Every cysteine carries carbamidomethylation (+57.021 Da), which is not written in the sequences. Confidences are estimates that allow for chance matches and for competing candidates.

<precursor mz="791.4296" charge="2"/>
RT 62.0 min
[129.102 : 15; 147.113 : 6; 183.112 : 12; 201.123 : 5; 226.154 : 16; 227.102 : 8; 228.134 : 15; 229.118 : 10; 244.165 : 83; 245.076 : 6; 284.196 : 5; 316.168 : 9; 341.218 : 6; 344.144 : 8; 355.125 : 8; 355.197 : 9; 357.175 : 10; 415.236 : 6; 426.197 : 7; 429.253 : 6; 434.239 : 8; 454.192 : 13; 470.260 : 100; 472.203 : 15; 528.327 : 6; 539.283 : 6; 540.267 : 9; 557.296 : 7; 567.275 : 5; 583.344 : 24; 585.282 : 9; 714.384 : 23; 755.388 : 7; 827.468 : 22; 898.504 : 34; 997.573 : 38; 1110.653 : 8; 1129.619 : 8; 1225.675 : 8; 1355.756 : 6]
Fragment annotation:
- y4, 470.260
- y2, 244.165
- y9, 997.573
- y8, 898.504
- y5, 583.344
- y6, 714.384
- y7, 827.468
- y2-H2O, 226.154
- y1-H2O, 129.102
- b5, 472.203
- b3, 228.134
- b5-H2O, 454.192
- b4, 357.175
- internal VE, 229.118
- b6, 585.282
- y3-H2O, 355.197
- internal AIM, 316.168
- internal VED, 344.144
- internal PE, 227.102
- y10, 1110.653
- y11, 1225.675
- b8, 755.388
- internal VAIM, 415.236
- internal AIMI, 429.253
- internal ED, 245.076
- y1, 147.113
- internal VE-CO, 201.123
- internal IVA, 284.196
- b6-H2O, 567.275
Leading candidate: AGVEDIVAIMIPEPK
Probability: 99%
Modified residues: none
Elemental formula: C71H120N16O22S
Calculated mass: 1580.8484 Da
Backbone bonds with an ion: 11 of 14
Order not fixed by the main ion series: A1-V3, P12-E13

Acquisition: Sample source (organism): Homo sapiens. Dissociation method: HCD.